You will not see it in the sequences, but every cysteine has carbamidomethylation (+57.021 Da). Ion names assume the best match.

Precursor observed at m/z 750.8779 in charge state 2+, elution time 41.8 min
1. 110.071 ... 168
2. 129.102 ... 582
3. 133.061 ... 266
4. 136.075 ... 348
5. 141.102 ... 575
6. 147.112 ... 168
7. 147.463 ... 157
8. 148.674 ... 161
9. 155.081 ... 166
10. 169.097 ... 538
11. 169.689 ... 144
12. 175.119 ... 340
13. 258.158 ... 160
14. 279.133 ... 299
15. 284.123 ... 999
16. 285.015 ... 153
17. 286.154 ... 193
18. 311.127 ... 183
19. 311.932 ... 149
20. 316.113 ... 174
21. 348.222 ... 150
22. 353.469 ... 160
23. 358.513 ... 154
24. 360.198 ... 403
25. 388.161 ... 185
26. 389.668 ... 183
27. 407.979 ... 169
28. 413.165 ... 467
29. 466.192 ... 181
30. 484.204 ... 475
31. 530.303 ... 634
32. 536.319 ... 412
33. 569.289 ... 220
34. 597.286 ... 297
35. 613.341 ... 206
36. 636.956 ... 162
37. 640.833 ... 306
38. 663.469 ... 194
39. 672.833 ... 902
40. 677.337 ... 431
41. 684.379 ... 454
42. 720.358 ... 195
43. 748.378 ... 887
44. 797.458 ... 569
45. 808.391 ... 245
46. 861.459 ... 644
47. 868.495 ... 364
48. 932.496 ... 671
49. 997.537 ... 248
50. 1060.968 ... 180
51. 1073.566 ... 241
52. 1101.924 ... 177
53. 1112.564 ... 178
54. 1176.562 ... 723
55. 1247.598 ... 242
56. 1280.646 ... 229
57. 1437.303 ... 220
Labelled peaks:
a2	129.102
y1	175.119
int PAD	284.123
int ADE	316.113
y3	360.198
int PADE	413.165
int PADEA	484.204
y5	530.303
int PADEAL	597.286
y6-CH4SO	613.341
y13-CH4SO++	640.833
y13++	672.833
y6	677.337
y7-CH4SO	684.379
y7	748.378
y8-CH4SO	797.458
y8	861.459
y9-CH4SO	868.495
y9	932.496
y10-CH4SO	997.537
y11-CH4SO	1112.564
y11	1176.562
y12	1247.598
Peptide matches:
#1 GVPADEALAM[Oxidation]GLANR [99%]
Formula: C62H105N19O22S | Calculated monoisotopic mass: 1499.7402 Da | Error: +0.7 ppm | Matched intensity: 60% | Backbone bonds with an ion: 10 of 14 | Order taken from the database: G1-V2, D5-E6, G11-L12, A13-N14

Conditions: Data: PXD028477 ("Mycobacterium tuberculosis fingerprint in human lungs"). Organisms in this study: Homo sapiens and Mycobacterium tuberculosis H37Rv. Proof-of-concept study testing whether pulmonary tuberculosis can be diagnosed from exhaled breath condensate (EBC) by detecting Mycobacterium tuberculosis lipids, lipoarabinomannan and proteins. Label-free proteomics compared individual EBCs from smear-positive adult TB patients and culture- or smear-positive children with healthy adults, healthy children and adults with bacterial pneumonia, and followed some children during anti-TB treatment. Cleavage enzyme: trypsin. The data come from Q Exactive HF-X.